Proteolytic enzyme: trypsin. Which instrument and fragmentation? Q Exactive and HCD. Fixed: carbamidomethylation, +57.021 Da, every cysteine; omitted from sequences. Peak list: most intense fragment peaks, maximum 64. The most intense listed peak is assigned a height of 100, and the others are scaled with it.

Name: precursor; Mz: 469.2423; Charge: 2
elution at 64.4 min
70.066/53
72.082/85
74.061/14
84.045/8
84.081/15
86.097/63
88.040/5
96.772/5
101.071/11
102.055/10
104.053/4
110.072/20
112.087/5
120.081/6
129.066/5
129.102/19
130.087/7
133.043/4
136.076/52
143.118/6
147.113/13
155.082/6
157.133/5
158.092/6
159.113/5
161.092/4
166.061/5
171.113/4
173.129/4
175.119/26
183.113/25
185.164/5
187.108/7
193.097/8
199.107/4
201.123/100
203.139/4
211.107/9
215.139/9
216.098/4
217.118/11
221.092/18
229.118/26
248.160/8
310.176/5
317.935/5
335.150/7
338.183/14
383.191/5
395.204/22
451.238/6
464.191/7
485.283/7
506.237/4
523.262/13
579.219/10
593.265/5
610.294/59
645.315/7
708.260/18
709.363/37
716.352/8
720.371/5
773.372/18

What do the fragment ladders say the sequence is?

The neutral mass calculated from the precursor m/z 469.2423 and charge 2+ is 936.470 Da.

y series from the C-terminal end, starting value H2O + H+ (19.018):
y1 175.119: +156.101 = R
y2 338.183: +163.064 = Y
y3 395.204: +57.021 = G
y4 523.262: +128.058 = Q
y5 610.294: +87.032 = S
y6 709.363: +99.069 = V
From the last y ion up to MH+: 228.11 = a gap, perhaps D + L/I, or E + V

From these steps alone: <228.11>VSQGYR.

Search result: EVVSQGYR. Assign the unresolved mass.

228.11 Da is EV, whose residues add up to 228.111.
The whole peptide comes to 936.466 Da, against 936.470 measured.

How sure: 99%
Explained peaks: 72.082 (immonium V); 84.045 (immonium E-18); 101.071 (immonium Q); 102.055 (a1); 112.087 (immonium R-17); 136.076 (immonium Y); 158.092 (y1-17); 159.113 (VS-28 internal); 175.119 (y1); 187.108 (VS internal); 193.097 (GY-28 internal); 201.123 (a2); 211.107 (b2-18); 216.098 (SQ internal); 221.092 (GY internal); 229.118 (b2); 310.176 (b3-18); 338.183 (y2); 395.204 (y3); 506.237 (y4-17); 523.262 (y4); 593.265 (y5-17); 610.294 (y5); 709.363 (y6)